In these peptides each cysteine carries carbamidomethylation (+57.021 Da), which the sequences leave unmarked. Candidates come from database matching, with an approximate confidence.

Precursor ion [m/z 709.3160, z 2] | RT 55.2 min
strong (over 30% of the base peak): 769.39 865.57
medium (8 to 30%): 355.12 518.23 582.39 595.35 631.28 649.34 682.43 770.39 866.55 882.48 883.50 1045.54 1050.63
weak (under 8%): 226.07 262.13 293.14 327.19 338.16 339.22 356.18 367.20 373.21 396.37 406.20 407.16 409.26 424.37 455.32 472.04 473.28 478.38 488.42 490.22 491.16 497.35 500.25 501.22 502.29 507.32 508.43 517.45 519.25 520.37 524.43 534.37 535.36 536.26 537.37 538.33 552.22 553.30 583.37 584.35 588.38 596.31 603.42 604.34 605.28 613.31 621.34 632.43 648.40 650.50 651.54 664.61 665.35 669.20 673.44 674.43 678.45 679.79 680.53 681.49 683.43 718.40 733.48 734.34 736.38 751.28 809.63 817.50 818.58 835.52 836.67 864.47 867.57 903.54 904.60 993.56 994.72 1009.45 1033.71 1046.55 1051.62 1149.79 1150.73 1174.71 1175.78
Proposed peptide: ENEYISSGEFSR, probability 0.99
Modified residues: none
Elemental formula: C60H88N16O24
Calculated monoisotopic mass: 1416.6157 Da
Precursor error: +1.2 ppm
Explained intensity: 56%
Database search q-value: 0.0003
Order not fixed by the main ion series: E1-N2, F10-R12
Fragment annotation: 355.12 is b3-H2O | 373.21 is b3 | 409.26 is y3 | 518.23 is b4-H2O | 536.26 is b4 | 537.37 is b4 iso1 | 538.33 is y4 | 595.35 is y5 | 596.31 is y5 iso1 | 621.34 is a5 | 631.28 is b5-H2O | 649.34 is b5 | 650.50 is b5 iso1 | 665.35 is y6-NH3 | 682.43 is y6 | 683.43 is y6 iso1 | 718.40 is b6-H2O | 769.39 is y7 | 770.39 is y7 iso1 | 864.47 is y8-H2O | 882.48 is y8 | 883.50 is y8 iso1 | 1045.54 is y9 | 1046.55 is y9 iso1 | 1174.71 is y10 | 1175.78 is y10 iso1

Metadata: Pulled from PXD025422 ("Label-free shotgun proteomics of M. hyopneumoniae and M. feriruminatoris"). Species in the dataset: Mesomycoplasma hyopneumoniae 232 and Mycoplasma feriruminatoris. Protease for the digest: trypsin. The instrument was LTQ Orbitrap Velos, and the fragmentation method was CID. The fragment scans are low resolution (about ±0.5 m/z).